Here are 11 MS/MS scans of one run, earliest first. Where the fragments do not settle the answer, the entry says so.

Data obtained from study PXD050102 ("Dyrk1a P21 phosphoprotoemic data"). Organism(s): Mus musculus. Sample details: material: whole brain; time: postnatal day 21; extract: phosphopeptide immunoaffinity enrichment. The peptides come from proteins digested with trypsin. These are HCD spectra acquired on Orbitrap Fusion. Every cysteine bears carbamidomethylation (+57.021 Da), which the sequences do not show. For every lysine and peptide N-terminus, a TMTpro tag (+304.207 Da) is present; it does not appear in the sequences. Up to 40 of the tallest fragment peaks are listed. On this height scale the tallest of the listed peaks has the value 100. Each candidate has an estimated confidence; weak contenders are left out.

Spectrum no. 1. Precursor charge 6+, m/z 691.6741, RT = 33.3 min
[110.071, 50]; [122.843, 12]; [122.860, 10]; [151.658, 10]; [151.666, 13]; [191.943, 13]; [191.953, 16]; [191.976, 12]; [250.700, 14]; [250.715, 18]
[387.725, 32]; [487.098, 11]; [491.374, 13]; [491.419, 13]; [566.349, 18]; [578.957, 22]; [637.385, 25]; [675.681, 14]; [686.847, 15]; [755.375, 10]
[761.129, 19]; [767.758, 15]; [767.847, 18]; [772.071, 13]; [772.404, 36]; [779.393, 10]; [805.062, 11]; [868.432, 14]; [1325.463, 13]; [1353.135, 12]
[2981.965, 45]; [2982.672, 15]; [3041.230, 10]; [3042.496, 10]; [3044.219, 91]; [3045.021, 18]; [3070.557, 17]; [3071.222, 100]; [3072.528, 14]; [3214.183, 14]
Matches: unknown
Observed mass: 4144.001 Da

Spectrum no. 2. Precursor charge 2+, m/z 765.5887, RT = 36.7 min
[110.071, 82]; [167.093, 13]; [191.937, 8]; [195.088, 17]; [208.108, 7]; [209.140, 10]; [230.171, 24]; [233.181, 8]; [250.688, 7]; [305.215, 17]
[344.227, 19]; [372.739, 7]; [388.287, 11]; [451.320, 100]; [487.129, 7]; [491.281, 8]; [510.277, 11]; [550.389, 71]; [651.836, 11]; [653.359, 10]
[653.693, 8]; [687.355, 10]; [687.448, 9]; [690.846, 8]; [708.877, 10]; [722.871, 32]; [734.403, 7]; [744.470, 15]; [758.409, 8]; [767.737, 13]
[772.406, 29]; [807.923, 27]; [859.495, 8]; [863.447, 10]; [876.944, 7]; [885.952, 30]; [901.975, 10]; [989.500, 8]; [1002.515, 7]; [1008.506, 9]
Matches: none found
Observed mass: 1529.163 Da

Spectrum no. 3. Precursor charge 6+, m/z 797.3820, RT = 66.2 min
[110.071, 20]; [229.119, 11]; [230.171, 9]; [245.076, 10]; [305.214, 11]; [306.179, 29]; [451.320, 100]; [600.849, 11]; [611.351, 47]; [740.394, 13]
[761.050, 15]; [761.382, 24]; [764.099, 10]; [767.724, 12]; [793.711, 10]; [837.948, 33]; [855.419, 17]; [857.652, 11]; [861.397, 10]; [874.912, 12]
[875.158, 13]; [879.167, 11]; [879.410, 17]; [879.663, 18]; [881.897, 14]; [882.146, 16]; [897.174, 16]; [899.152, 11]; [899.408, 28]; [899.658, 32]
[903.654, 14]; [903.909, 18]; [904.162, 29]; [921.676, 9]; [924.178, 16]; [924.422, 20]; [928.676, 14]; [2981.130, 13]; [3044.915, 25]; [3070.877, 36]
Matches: unassigned
Observed mass: 4778.248 Da

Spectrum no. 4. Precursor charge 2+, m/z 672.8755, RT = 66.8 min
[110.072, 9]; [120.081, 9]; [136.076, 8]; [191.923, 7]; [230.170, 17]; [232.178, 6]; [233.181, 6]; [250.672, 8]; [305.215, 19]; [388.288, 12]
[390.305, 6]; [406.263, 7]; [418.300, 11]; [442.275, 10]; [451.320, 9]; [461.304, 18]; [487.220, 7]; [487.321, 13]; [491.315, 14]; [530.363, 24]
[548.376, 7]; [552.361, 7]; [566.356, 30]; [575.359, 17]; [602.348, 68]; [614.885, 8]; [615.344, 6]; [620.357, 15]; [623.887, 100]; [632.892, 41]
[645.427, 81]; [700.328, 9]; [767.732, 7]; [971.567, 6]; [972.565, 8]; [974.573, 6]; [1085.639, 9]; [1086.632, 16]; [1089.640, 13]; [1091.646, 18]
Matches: unknown
Observed mass: 1343.736 Da

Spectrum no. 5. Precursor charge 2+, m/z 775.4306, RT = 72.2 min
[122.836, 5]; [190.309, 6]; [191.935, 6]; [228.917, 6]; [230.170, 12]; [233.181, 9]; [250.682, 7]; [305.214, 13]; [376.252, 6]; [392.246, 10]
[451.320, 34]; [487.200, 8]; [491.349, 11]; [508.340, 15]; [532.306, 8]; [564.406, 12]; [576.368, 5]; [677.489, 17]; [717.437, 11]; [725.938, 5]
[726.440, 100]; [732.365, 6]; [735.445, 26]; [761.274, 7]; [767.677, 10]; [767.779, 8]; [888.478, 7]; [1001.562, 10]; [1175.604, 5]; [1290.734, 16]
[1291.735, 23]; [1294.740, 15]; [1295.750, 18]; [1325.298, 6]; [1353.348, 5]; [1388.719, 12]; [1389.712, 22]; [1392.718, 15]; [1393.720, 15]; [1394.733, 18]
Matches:
* SAS(+79.97)QDLIK, 85%
Intensity explained: 39% | Bonds covered: 4 of 7 | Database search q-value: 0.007 | Observed mass: 1548.847 Da
Fragment matches: 451.320 y1 +K | 564.406 y2 +I | 677.489 y3 +L | 392.246 b1 +S | 532.306 b3-H3PO4 | 888.478 b6-H3PO4 | 1001.562 b7-H3PO4 | 726.440 precursor-H3PO4++ | 305.214 cleaved tag

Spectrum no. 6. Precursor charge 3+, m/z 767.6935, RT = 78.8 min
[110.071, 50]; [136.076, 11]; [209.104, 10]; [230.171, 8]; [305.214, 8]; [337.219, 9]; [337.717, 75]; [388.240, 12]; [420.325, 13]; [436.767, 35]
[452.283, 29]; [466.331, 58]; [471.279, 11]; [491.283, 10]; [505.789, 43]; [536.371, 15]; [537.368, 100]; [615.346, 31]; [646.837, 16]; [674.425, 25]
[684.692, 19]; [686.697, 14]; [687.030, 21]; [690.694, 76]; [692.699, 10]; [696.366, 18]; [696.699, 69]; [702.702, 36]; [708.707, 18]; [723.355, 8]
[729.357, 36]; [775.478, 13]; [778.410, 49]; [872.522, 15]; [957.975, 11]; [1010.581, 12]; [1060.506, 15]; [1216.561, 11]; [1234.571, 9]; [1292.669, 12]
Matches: none found
Observed mass: 2300.059 Da

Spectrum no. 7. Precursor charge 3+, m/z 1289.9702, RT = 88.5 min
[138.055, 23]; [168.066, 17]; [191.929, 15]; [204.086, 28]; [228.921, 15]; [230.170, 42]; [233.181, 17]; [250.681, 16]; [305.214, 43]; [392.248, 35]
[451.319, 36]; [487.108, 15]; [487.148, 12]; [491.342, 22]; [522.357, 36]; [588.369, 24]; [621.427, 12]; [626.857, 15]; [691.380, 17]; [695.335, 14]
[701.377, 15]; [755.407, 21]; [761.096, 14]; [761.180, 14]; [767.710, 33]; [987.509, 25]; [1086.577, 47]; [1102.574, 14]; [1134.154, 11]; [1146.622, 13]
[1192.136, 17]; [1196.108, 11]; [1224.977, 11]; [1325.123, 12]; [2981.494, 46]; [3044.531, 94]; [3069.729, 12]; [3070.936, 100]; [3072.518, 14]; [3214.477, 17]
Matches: no peptide assigned
Observed mass: 3866.889 Da

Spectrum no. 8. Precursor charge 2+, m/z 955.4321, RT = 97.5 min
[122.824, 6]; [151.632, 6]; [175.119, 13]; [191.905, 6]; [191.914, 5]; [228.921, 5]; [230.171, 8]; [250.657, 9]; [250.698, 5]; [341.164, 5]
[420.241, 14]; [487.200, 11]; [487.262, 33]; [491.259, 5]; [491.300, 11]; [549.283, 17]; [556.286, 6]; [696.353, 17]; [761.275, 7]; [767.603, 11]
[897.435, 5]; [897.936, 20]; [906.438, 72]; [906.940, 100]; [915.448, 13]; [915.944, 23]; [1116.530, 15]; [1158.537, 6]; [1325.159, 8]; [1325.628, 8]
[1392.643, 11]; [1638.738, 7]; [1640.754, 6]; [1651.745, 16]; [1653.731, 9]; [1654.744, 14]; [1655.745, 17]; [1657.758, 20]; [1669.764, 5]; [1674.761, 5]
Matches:
* DEFPCGFVS(+79.97)PTNR, 90%
Intensity explained: 52% | Bonds covered: 5 of 12 | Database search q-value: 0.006 | Observed mass: 1908.850 Da
Fragment matches: 175.119 y1 +R | 487.262 y4 +PTN | 420.241 b1 +D | 549.283 b2 +E | 696.353 b3 +F | 556.286 y5-H3PO4 | 1116.530 y10-H3PO4 | 1392.643 y12-H3PO4 | 906.438 precursor-H3PO4++ | 906.940 precursor-H3PO4++ 13C

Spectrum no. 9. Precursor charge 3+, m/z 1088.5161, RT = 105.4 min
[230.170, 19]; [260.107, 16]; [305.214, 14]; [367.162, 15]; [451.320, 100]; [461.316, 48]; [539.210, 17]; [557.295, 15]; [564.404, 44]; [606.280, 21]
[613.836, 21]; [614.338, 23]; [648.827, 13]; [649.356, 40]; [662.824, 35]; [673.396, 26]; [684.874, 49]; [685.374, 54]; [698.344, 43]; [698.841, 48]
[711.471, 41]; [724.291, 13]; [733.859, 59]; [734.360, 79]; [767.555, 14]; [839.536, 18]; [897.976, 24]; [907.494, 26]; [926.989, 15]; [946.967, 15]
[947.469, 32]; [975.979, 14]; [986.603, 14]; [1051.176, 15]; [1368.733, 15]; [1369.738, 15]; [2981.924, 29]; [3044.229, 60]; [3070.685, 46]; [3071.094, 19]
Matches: no reliable match
Observed mass: 3262.526 Da

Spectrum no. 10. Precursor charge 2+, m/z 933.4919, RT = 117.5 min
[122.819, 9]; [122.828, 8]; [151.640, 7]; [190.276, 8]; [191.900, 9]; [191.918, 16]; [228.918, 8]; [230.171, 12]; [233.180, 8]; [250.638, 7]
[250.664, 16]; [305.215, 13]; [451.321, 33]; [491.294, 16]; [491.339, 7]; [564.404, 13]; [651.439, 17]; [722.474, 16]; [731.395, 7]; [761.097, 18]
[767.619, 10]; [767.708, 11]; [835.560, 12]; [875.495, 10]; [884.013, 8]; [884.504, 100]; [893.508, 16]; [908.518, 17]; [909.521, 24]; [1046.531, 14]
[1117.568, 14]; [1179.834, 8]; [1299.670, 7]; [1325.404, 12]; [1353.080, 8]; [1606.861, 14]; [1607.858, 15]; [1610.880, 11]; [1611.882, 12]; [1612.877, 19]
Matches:
* S(+79.97)EDLSDIASLK, 90%
* SEDLS(+79.97)DIASLK, 5%
The fragments leave the site open.
Intensity explained: 41% | Bonds covered: 5 of 10 | Observed mass: 1864.969 Da
Fragment matches under the best match: 451.321 y1 +K | 564.404 y2 +L | 651.439 y3 +S | 722.474 y4 +A | 835.560 y5 +I | 731.395 b4-H3PO4 | 1046.531 b7-H3PO4 | 1117.568 b8-H3PO4 | 884.504 precursor-H3PO4++ | 305.215 cleaved tag

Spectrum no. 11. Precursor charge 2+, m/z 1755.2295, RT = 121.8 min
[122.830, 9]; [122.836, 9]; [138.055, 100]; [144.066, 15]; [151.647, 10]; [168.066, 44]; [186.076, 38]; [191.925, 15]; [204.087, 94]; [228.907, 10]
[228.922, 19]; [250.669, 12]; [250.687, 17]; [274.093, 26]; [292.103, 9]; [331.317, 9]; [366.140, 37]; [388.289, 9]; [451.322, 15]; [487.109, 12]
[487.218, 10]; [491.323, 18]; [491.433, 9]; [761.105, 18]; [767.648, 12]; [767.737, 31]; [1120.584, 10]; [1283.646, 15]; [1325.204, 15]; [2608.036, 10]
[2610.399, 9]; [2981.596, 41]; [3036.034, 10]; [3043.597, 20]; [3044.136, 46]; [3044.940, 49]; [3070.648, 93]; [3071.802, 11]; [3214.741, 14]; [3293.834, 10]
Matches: unassigned
Observed mass: 3508.444 Da